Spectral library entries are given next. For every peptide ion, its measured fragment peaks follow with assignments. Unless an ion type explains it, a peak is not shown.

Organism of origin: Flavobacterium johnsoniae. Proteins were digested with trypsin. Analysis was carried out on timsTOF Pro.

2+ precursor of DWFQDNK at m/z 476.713
add_peak(274.115, 41)(a2+) add_peak(302.118, 8)(b2+) add_peak(358.170, 9)(y3-H2O+)
add_peak(376.182, 17)(y3+) add_peak(486.230, 15)(y4-H2O+) add_peak(504.245, 42)(y4+)
add_peak(634.288, 11)(y5-NH3+) add_peak(651.307, 100)(y5+)
How sure: 0.90

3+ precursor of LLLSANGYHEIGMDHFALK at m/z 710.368
add_peak(227.176, 3)(b2+) add_peak(340.262, 5)(b3+) add_peak(498.324, 2)(b5+)
add_peak(615.355, 7)(y5+) add_peak(712.375, 10)(y6-H2O+) add_peak(851.908, 2)(y15++)
add_peak(918.450, 2)(y8+) add_peak(1031.531, 2)(y9+) add_peak(1297.657, 4)(y11+)
add_peak(1631.764, 5)(y14+) add_peak(1633.784, 7)(b15-H2O+) add_peak(1684.801, 2)(y15-H2O+)
add_peak(1789.839, 55)(y16+) add_peak(1884.932, 2)(y17-H2O+) add_peak(1885.890, 18)(y17-NH3+)
add_peak(1902.913, 100)(y17+) add_peak(2015.993, 22)(y18+)
How sure: 0.99

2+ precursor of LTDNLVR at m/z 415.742
add_peak(230.076, 3)(int. DN) add_peak(257.159, 2)(y2-NH3+) add_peak(331.123, 6)(int. TDN)
add_peak(343.162, 6)(int. DNL) add_peak(370.246, 3)(y3-NH3+) add_peak(387.272, 7)(y3+)
add_peak(442.230, 2)(int. DNLV) add_peak(444.207, 5)(b4+) add_peak(484.287, 8)(y4-NH3+)
add_peak(501.313, 49)(y4+) add_peak(598.334, 2)(y5-H2O+) add_peak(599.319, 11)(y5-NH3+)
add_peak(616.341, 90)(y5+) add_peak(699.381, 13)(y6-H2O+) add_peak(700.364, 4)(y6-NH3+)
add_peak(717.387, 100)(y6+)
How sure: 0.99

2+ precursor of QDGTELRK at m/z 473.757
add_peak(227.066, 7)(b2-NH3+) add_peak(303.214, 15)(y2+) add_peak(352.209, 20)(y6++)
add_peak(401.211, 13)(y7-NH3++) add_peak(416.297, 63)(y3+) add_peak(464.745, 81)(prec-H2O++)
add_peak(527.334, 8)(y4-H2O+) add_peak(528.316, 48)(y4-NH3+) add_peak(545.344, 19)(y4+)
add_peak(628.373, 8)(y5-H2O+) add_peak(646.388, 29)(y5+) add_peak(703.409, 100)(y6+)
add_peak(782.386, 21)(b7-H2O+) add_peak(818.443, 51)(y7+)
How sure: 0.90

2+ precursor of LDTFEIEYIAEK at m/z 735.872
add_peak(347.195, 40)(y3+) add_peak(459.223, 24)(b4-H2O+) add_peak(623.334, 56)(y5+)
add_peak(727.369, 48)(prec-NH3++) add_peak(752.378, 92)(y6+) add_peak(865.459, 91)(y7+)
add_peak(994.509, 100)(y8+) add_peak(1141.561, 75)(y9+) add_peak(1224.618, 41)(y10-H2O+)
add_peak(1242.635, 61)(y10+)
How sure: 0.99

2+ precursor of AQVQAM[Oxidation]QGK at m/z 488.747
add_peak(332.190, 15)(y3+) add_peak(479.225, 19)(y4+) add_peak(498.258, 11)(b5+)
add_peak(550.265, 24)(y5+) add_peak(661.290, 34)(y6-NH3+) add_peak(678.323, 74)(y6+)
add_peak(713.394, 41)(y7-CH4SO+) add_peak(760.373, 19)(y7-NH3+) add_peak(777.390, 100)(y7+)
How sure: 0.99